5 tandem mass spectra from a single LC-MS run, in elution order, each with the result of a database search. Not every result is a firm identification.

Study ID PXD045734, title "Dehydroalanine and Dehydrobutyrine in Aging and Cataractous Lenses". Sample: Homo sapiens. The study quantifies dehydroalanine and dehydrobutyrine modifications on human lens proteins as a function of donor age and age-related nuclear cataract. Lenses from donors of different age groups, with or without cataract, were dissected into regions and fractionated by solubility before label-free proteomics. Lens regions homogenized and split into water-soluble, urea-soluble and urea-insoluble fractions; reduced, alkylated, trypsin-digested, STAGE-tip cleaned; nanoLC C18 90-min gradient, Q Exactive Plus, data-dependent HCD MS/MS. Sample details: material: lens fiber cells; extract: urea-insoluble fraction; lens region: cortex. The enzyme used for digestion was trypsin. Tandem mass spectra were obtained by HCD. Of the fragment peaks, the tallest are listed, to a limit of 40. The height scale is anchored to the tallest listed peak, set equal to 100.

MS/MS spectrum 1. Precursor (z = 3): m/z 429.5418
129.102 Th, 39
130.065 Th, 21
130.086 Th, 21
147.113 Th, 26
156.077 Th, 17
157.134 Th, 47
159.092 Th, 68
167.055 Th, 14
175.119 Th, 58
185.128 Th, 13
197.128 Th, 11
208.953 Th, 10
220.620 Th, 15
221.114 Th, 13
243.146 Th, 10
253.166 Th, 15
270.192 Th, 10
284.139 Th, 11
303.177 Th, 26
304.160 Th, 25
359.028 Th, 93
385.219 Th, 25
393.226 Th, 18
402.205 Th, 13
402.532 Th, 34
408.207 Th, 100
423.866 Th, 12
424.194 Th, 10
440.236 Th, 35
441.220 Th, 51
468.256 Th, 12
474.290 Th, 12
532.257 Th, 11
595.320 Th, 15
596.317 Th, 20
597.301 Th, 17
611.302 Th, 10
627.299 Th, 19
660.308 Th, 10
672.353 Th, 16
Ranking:
1) IRDM[+15.9949]QWHQ[+0.9840]R [probable, 95%]
Peaks accounted for:
159.092  imm(W)
175.119  y1
221.114  y3^2+
253.166  b2-NH3
270.192  b2
304.160  y2
385.219  b3
408.207  prec-CH4SO^3+
423.866  prec-NH3^3+
424.194  y3-NH3
441.220  y3
468.256  b4-CH4SO
532.257  b4
596.317  b5-CH4SO
627.299  y4
660.308  b5

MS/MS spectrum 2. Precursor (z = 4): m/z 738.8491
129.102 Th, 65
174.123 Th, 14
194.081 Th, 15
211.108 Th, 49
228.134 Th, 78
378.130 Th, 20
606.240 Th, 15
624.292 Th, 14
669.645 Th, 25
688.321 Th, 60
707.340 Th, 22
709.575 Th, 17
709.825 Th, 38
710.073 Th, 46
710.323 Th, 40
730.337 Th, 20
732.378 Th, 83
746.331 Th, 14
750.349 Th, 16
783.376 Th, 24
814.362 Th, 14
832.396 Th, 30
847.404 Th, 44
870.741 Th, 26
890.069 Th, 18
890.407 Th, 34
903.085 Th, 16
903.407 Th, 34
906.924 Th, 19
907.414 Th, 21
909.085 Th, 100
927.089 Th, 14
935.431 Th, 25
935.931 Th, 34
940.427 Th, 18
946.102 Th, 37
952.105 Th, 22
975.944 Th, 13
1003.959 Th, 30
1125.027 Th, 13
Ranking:
1) VQDDFVEIHGK[+58.0055]HNERQDDHGYISR [favoured, 70%]
Peaks accounted for:
211.108  b2-NH3
228.134  b2
378.130  internal DDF
669.645  y16^3+
688.321  y11^2+
707.340  y17^3+
732.378  y6
750.349  y18^3+
783.376  y19^3+
832.396  y20^3+
847.404  y7
870.741  y21^3+
906.924  y14^2+
909.085  y22^3+
935.431  y15^2+
935.931  y15^2+ iso1
1003.959  y16^2+
1125.027  y18^2+

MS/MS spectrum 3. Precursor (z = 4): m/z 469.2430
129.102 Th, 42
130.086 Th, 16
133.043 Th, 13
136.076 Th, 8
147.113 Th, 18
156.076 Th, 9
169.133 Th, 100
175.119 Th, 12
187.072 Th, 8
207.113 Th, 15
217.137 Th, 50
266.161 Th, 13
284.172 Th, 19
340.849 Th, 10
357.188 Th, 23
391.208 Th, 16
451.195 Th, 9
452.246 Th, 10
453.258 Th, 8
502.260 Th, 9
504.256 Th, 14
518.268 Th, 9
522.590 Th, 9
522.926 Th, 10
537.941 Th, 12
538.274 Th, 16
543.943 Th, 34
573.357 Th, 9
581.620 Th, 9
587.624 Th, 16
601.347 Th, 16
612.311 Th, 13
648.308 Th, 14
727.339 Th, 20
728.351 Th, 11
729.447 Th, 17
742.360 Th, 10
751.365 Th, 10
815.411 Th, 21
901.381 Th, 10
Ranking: not identified

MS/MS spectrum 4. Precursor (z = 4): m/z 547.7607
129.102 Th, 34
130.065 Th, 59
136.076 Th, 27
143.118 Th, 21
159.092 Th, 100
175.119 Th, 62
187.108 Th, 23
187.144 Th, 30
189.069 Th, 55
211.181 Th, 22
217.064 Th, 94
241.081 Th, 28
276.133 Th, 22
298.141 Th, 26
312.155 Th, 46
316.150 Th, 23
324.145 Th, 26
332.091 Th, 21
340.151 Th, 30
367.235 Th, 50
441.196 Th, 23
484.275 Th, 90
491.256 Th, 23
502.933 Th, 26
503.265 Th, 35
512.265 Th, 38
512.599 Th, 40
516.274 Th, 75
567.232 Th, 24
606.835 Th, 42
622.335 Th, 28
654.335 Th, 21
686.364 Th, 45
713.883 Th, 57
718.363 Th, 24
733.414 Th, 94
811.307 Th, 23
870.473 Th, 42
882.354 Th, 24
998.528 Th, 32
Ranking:
1) HWNEWGAFQ[+0.9840]PQM[+15.9949]QSLRR [uncertain, 40%]
Peaks accounted for:
159.092  imm(W)
175.119  y1
276.133  internal GAF
324.145  b2
441.196  b7^2+
484.275  y8-CH4SO^2+
516.274  y8^2+
567.232  b4
622.335  y10-CH4SO^2+
654.335  y10^2+
686.364  y12-CH4SO^2+
718.363  y12^2+

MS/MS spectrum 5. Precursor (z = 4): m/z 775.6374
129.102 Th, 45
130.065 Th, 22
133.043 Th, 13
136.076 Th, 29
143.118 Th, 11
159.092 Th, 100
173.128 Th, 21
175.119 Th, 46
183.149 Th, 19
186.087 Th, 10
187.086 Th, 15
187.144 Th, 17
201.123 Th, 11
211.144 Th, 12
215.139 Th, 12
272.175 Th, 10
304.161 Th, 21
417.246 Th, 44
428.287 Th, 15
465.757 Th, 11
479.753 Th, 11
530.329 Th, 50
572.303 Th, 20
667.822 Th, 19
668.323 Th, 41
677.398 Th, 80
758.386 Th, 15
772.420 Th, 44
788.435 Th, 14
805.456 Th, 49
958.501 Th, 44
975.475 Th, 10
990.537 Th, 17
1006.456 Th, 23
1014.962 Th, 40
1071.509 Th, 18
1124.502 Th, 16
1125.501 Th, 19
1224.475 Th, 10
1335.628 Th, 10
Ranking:
1) SLKVESGAWIGYEH[+57.0215]TSFC[+57.0215]GQQFILER [uncertain, 55%]
2) SLKVESGAWIGYE[+57.0215]HTSFC[+57.0215]GQQFILER [outside chance, 15%]
Peaks accounted for, taking the likeliest candidate:
133.043  imm(C(cam))
136.076  imm(Y)
159.092  imm(W)
173.128  a2
175.119  y1
186.087  internal GQ
201.123  b2
304.161  y2
417.246  y3
428.287  b4
479.753  b9^2+
530.329  y4
677.398  y5
772.420  b8
788.435  y6-NH3
805.456  y6
958.501  b9
975.475  b17^2+
990.537  y8
1006.456  y16-NH3^2+
1014.962  y16^2+
1071.509  y17^2+